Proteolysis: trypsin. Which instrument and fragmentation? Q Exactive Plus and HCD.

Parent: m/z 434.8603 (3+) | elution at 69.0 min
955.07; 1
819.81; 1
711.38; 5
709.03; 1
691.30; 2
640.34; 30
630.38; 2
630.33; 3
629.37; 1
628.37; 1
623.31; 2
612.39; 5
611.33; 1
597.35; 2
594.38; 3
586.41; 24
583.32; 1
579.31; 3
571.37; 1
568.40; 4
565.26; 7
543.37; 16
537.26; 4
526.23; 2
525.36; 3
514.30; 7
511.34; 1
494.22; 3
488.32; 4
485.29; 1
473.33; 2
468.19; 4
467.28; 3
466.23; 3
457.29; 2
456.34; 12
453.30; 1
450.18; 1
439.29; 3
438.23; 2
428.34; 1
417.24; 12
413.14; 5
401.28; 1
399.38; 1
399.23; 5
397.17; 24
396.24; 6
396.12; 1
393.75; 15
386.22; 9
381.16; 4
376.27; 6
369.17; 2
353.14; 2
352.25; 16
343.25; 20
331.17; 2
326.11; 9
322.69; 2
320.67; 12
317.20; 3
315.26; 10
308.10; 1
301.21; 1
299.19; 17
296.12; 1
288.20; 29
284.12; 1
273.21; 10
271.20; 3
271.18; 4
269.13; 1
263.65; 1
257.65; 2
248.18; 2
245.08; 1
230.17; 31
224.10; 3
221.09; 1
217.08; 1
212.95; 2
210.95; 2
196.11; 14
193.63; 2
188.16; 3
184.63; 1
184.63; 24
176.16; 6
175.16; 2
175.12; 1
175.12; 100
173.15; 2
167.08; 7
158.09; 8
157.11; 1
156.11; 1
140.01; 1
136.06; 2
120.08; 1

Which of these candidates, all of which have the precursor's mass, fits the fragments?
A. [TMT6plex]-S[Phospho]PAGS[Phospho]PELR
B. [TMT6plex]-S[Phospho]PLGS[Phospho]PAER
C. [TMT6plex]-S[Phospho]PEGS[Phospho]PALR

A. b and y ions that find a matching peak: 8 for A, 3 for B and 4 for C.

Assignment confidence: 99%
Matched peaks: y1 = 175.12; y2 = 288.20; y3 = 417.24; y4 = 514.30; y4 2+ = 257.65; b1 = 397.17; b2 = 494.22; b3 = 565.26; y1-H2O = 157.11; y1-NH3 = 158.09; y2-NH3 = 271.18; y3-H2O = 399.23; y5-H3PO4 = 583.32; y6-H3PO4 = 640.34; y6-H3PO4 2+ = 320.67; y7-H3PO4 = 711.38; b2-H3PO4 = 396.24; b3-H3PO4 = 467.28; b5-H3PO4 = 691.30; a1 = 369.17; a2 = 466.23; a3 = 537.26; intact tag = 230.17